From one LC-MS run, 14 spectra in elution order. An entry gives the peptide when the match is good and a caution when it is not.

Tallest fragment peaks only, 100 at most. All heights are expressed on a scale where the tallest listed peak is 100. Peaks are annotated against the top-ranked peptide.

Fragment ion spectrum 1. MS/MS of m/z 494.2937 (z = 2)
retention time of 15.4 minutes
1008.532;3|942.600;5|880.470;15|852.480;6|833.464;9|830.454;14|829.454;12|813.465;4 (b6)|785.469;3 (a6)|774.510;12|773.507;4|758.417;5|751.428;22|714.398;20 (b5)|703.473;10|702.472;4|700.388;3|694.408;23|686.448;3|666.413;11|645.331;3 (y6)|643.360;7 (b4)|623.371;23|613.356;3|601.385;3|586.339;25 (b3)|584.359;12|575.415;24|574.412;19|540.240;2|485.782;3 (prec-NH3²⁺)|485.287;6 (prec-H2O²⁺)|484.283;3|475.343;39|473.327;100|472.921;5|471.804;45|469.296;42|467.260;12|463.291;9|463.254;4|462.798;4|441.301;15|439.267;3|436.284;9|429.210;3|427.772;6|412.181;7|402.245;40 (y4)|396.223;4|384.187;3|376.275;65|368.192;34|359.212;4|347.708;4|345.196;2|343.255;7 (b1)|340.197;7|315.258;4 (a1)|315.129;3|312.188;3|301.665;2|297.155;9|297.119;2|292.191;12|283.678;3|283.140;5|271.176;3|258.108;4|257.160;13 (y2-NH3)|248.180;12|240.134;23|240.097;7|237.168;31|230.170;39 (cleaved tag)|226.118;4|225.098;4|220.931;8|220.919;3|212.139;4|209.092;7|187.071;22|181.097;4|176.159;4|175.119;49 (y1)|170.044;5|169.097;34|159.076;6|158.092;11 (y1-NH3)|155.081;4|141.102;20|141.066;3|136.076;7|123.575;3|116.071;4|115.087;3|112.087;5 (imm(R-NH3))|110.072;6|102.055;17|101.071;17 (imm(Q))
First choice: (+229.16)-LQDGAVR
Assignment confidence: 90%
Share of listed intensity explained: 21%; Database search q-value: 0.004; Source protein: MmgE/PrpD family protein (DQK91_02570, A0A6P1ZNL8); Position in protein: 196-202

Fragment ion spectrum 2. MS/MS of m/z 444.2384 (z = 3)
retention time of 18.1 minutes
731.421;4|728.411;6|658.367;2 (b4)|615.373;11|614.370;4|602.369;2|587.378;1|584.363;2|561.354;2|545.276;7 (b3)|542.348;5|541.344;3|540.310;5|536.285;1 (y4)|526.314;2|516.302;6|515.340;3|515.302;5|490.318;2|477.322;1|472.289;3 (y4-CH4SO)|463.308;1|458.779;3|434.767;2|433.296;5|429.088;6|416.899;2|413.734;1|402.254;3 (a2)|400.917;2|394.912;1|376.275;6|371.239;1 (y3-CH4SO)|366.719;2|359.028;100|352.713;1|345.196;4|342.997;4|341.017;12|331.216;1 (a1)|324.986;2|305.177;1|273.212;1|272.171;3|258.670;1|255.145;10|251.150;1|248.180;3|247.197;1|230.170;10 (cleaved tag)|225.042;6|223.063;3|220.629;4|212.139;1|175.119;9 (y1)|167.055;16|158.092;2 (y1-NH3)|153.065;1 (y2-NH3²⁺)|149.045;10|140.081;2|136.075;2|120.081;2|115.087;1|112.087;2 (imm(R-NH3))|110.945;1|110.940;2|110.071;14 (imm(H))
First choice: (+229.16)-EADLHTLM(+15.99)R
Assignment confidence: 35%

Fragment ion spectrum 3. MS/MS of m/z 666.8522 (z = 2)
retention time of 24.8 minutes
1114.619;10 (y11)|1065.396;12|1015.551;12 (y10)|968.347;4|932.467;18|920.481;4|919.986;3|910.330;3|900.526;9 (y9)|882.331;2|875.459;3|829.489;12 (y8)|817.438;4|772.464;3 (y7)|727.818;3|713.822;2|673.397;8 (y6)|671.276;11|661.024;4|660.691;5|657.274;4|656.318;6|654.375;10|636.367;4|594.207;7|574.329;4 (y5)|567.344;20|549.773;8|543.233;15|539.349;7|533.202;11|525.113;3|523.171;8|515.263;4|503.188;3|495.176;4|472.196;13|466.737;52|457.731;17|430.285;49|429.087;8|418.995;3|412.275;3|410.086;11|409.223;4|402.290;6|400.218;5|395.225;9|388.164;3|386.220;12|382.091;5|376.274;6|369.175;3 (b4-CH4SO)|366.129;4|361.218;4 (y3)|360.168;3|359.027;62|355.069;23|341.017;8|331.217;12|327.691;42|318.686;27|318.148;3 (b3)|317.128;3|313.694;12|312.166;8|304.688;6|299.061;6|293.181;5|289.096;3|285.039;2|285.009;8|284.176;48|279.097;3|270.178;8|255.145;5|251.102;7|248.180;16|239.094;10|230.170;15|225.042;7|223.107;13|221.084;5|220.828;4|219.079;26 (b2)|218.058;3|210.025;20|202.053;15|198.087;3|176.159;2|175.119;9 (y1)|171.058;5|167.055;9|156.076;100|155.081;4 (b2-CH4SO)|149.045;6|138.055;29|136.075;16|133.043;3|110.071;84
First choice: AM(+15.99)VDAGVVNVSVR
Assignment confidence: 90%
Share of listed intensity explained: 9%; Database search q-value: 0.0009; Source protein: UPF0597 protein E8L03_07345 (E8L03_07345, A0ABX6NGA8); Position in protein: 100-112

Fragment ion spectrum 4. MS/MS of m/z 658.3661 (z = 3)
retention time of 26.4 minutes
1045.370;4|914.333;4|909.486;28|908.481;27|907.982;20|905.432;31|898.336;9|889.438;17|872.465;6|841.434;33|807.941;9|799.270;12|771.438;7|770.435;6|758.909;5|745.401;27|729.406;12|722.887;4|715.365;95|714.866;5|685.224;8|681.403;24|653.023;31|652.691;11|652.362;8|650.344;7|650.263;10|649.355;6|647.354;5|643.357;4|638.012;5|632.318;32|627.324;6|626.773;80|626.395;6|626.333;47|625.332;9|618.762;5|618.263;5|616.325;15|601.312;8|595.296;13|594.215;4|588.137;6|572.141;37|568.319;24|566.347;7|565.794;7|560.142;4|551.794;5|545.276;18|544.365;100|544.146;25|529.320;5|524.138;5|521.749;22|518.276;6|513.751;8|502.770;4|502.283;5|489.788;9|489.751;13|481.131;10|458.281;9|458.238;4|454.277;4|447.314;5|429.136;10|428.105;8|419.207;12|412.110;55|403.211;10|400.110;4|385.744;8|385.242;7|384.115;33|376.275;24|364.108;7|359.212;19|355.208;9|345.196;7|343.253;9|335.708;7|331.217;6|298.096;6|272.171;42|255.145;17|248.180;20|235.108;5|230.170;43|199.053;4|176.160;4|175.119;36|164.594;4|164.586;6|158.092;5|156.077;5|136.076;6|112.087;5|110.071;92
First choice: unknown

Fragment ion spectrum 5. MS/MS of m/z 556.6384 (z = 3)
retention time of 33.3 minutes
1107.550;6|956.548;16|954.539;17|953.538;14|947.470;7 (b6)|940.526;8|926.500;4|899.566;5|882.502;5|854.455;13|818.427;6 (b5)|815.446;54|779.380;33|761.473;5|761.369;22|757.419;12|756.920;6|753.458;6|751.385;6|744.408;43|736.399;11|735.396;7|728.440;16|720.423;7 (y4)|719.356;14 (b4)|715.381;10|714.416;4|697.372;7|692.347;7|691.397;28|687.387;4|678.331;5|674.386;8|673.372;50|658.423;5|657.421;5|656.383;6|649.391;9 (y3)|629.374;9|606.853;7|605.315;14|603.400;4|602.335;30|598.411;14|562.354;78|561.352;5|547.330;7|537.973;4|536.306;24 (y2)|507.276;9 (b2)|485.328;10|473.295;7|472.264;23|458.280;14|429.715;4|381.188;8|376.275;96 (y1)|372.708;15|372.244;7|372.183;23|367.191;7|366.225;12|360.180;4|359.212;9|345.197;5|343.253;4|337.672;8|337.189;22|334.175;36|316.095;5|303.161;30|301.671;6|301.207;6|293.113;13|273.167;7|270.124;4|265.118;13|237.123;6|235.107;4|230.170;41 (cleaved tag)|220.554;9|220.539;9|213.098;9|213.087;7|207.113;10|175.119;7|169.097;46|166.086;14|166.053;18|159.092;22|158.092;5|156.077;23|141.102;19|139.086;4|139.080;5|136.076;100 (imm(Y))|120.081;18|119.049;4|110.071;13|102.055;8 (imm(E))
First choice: (+229.16)-YNPDVEALC(+57.02)K(+229.16) via the M+1 peak
Assignment confidence: 80%

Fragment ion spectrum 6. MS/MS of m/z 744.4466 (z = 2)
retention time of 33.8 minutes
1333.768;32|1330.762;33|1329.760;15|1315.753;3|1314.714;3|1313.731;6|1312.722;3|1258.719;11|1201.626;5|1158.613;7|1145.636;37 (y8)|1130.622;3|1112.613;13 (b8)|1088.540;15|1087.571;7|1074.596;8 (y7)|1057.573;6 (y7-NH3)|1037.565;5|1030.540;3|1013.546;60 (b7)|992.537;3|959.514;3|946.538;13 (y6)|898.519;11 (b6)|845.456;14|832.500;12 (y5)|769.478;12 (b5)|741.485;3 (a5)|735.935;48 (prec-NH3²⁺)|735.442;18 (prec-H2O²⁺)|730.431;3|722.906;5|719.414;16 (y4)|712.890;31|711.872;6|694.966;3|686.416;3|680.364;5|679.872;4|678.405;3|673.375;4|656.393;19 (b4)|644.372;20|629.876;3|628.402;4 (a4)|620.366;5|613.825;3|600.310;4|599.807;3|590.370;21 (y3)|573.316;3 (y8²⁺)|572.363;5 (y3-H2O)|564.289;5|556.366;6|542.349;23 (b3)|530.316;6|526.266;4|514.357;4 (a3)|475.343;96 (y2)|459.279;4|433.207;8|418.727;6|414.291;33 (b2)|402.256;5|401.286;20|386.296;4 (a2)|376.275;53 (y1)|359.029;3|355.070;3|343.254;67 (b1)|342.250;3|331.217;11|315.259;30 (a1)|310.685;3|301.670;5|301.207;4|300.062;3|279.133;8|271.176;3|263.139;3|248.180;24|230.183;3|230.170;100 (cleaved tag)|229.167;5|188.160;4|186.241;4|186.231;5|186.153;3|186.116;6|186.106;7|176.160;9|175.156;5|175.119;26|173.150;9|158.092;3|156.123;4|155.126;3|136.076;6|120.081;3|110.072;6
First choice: (+229.16)-IAQNLEDVK(+229.16)
Assignment confidence: 99%
Share of listed intensity explained: 58%; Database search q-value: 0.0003

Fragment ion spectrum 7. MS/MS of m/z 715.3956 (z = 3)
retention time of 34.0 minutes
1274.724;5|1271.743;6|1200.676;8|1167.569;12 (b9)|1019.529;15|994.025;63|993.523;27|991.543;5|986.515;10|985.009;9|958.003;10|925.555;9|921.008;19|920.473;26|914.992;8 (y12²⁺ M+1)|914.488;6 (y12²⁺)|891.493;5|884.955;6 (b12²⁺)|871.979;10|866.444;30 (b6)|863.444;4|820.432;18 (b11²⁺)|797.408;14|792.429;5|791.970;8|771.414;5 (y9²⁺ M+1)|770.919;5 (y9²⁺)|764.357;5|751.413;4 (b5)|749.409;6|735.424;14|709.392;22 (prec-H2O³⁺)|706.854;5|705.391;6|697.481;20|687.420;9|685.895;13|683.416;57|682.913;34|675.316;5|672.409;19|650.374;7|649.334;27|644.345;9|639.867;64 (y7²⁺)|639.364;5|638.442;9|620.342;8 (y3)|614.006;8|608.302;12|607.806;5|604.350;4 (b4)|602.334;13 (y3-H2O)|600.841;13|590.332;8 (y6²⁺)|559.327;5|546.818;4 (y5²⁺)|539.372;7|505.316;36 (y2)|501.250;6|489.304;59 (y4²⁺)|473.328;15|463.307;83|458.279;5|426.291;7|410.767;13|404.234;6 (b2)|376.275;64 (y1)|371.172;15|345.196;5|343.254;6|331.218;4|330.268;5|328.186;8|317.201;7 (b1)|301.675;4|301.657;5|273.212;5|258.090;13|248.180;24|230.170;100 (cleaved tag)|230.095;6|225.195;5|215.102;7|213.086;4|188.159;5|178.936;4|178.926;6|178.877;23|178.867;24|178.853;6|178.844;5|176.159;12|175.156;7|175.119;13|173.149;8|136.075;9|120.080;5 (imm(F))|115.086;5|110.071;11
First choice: (+229.16)-SSSLFDVSDK(+229.16)DEK(+229.16)
Assignment confidence: 99%
Share of listed intensity explained: 34%; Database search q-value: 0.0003; Source protein: Uncharacterized protein (DQK91_09930, A0A6P1ZKA5); Position in protein: 82-94

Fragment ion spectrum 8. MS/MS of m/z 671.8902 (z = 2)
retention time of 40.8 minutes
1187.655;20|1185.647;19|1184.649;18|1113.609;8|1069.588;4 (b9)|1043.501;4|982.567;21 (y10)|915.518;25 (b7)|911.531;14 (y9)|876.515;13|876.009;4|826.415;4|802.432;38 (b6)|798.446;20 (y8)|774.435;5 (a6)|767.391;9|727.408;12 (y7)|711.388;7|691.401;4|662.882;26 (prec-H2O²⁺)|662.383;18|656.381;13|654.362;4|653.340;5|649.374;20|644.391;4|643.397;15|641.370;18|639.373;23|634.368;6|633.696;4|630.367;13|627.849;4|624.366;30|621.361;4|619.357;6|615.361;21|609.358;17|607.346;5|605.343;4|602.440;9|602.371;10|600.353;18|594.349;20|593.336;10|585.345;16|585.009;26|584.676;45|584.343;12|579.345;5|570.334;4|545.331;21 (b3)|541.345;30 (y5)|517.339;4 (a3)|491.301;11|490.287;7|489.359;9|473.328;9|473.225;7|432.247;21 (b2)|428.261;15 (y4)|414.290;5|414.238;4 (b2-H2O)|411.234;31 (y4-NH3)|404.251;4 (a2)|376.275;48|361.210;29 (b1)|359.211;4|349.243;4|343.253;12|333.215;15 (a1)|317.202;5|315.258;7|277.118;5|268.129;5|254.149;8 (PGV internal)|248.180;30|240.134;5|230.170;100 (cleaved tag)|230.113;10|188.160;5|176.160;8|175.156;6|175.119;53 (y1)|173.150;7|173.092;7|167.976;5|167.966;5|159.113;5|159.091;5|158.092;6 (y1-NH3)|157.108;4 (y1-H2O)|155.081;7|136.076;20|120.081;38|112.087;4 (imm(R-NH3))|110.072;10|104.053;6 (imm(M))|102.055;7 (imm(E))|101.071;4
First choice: (+229.16)-MALAGELPGVR
Assignment confidence: 99%
Share of listed intensity explained: 39%; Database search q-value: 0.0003; Source protein: Small ribosomal subunit protein uS14 (rpsZ, A0A6P1ZCT5); Position in protein: 47-57

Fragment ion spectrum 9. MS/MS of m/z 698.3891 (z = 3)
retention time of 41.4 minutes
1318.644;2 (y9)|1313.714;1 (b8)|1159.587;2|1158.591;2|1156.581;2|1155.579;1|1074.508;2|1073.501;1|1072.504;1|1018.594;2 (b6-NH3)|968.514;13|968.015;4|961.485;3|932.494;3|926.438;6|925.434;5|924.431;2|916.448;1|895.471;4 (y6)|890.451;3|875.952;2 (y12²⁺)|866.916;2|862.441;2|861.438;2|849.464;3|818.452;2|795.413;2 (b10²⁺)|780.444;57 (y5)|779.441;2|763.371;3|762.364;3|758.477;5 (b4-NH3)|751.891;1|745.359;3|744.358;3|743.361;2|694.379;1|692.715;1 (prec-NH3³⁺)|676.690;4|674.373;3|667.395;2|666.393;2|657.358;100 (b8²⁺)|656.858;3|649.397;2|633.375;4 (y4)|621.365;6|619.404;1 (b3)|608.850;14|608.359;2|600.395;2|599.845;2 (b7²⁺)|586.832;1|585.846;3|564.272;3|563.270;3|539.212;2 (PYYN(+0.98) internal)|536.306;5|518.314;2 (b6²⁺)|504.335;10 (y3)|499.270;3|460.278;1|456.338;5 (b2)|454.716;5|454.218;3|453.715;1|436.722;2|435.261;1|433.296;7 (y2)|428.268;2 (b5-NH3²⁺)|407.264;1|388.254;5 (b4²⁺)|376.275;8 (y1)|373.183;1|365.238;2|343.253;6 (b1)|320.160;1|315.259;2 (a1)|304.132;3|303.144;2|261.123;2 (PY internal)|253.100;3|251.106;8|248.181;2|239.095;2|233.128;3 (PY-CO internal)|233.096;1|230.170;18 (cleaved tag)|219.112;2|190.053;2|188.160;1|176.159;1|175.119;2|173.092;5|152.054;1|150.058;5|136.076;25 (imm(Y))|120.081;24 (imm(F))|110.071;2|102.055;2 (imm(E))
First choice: (+229.16)-LIYRPYYN(+0.98)FEAGK(+229.16)
Assignment confidence: 99%
Share of listed intensity explained: 61%; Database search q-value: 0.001; Source protein: Adenylyl-sulfate reductase subunit alpha (DQK91_00230, A0A6P1ZPA3); Position in protein: 510-522

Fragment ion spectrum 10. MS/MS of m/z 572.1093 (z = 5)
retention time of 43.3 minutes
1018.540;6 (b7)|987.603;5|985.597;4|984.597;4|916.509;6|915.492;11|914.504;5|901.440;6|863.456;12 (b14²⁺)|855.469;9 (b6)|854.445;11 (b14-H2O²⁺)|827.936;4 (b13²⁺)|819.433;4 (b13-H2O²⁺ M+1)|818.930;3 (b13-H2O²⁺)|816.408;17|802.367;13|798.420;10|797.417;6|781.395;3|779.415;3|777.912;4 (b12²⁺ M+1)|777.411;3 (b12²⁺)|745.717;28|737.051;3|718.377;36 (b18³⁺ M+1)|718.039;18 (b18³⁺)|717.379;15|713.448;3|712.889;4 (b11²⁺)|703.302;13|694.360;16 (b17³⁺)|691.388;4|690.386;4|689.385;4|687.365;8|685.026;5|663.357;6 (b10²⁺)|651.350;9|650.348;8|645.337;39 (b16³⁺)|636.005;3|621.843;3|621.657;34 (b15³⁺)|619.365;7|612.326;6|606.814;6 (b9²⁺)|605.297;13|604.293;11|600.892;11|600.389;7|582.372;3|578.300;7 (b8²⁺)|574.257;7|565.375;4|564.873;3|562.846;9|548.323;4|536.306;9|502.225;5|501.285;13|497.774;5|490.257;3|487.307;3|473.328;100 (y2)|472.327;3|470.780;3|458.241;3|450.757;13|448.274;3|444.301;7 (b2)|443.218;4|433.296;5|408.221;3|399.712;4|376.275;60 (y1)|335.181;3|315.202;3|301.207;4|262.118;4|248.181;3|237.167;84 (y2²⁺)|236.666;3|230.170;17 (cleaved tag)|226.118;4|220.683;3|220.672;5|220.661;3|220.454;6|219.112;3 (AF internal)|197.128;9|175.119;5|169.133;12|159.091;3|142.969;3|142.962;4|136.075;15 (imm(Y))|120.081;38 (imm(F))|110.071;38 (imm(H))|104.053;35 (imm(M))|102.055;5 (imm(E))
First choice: (+229.16)-TIPGQEYHGLVETAHAFATMPK(+229.16)
Assignment confidence: 99%
Share of listed intensity explained: 59%; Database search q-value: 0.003

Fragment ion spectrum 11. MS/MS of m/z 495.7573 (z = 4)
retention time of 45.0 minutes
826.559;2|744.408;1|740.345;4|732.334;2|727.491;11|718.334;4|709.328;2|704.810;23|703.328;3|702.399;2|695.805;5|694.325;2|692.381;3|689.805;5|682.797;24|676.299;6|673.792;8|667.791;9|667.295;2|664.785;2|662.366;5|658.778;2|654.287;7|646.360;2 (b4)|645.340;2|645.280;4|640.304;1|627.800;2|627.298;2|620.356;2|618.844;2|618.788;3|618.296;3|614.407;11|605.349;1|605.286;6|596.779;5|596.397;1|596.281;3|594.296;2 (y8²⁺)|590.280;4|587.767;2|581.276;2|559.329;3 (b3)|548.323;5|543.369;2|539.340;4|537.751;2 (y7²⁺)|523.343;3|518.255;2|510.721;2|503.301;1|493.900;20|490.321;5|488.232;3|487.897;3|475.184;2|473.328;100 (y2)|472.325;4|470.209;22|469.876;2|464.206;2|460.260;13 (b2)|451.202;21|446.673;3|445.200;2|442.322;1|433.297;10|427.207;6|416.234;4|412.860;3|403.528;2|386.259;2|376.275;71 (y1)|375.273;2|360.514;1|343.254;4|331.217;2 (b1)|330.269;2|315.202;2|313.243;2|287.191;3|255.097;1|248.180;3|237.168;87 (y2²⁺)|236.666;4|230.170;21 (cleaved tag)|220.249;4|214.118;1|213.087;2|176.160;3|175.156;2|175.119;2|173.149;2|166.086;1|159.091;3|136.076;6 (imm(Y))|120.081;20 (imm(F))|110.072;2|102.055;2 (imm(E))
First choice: (+229.16)-TEVSFLYEDGVPK(+229.16) with a calcium ion in place of two protons (+37.947 Da); the site is not settled
Assignment confidence: 90%
Source protein: S-adenosylmethionine synthase (metK, A0A6P1ZJX8); Position in protein: 171-183

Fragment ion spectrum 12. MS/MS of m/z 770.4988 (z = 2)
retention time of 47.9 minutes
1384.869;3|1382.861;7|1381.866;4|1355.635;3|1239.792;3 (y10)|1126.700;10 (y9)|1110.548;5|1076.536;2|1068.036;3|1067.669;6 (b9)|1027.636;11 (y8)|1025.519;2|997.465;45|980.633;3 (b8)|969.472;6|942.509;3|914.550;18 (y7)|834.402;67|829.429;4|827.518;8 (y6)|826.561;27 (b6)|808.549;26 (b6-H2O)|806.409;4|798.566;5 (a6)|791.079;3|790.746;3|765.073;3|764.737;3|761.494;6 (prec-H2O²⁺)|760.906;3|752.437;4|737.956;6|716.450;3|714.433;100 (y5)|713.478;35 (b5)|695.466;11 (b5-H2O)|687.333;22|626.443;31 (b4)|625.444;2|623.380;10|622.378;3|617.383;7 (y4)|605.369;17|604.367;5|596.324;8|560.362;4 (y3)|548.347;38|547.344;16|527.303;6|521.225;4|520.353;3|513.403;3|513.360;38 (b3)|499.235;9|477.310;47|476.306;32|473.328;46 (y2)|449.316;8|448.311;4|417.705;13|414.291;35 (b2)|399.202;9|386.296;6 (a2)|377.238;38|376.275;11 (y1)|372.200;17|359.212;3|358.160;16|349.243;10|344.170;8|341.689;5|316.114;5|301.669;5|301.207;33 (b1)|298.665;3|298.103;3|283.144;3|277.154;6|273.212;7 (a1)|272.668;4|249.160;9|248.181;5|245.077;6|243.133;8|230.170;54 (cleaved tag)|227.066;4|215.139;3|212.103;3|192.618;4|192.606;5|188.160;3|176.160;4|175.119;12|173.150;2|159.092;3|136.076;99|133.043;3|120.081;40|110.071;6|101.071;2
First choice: (+229.16)-AIVLSLPGSPK(+229.16)
Assignment confidence: 99%
Share of listed intensity explained: 41%; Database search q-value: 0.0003

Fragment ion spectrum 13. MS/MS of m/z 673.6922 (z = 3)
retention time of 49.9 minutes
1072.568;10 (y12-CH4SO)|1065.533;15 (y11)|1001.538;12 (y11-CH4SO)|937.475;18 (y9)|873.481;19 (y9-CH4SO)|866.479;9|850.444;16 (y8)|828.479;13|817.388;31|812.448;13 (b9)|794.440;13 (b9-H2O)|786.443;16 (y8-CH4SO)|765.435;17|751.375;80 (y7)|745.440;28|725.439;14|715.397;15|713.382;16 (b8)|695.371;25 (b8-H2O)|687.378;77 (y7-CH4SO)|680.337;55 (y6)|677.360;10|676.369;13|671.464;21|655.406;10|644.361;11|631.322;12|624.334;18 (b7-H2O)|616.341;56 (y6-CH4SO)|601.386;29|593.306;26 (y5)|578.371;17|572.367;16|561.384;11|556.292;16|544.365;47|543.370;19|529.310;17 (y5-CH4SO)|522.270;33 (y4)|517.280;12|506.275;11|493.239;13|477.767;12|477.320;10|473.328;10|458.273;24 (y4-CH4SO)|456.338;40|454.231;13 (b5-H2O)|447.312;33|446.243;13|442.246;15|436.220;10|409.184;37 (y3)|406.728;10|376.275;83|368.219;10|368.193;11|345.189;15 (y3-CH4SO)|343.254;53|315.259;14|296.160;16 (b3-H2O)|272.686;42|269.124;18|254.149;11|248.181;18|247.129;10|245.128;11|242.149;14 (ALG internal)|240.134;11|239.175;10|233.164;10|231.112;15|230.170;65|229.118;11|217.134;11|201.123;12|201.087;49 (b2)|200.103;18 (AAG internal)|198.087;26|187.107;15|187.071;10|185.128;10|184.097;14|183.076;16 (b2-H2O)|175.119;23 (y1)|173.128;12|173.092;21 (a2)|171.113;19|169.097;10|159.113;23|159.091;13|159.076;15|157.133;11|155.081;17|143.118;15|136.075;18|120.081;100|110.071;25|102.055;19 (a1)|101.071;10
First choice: EALGTGLAVAAGASVASALSM(+15.99)R
Assignment confidence: 99%
Share of listed intensity explained: 37%; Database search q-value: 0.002

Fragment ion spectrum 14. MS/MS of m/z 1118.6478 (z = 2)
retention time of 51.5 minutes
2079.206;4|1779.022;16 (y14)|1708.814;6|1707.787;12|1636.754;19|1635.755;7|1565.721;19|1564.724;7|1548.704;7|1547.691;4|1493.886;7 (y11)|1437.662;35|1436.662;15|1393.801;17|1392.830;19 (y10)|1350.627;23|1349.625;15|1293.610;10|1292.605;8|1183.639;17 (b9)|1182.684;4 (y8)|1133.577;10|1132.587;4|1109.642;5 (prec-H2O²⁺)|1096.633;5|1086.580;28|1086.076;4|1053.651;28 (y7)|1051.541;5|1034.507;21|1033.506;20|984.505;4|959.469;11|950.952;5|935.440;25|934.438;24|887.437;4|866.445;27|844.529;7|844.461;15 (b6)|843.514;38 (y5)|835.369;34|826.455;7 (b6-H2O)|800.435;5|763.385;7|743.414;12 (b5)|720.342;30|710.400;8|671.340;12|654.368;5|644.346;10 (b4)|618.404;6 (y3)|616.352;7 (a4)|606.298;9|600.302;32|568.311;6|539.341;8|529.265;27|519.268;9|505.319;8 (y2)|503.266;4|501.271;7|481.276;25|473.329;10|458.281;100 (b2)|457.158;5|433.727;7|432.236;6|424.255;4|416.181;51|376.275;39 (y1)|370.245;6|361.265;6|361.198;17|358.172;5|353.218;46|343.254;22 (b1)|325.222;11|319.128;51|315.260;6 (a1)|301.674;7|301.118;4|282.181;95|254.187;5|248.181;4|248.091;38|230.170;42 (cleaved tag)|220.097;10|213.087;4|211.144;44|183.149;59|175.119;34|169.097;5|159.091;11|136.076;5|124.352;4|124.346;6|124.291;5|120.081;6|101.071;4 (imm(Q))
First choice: (+229.16)-IN(+0.98)GEVTPLEPLPQLEK(+229.16)
Assignment confidence: 99%
Share of listed intensity explained: 25%; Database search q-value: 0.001

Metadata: The sample originates from Oceanidesulfovibrio marinus. Experimental condition: run type: fraction series; strain: CS1; material: cells. Enzymatic digestion was performed using trypsin. The peptide ions were fragmented by HCD; the mass spectrometer was Q Exactive Plus.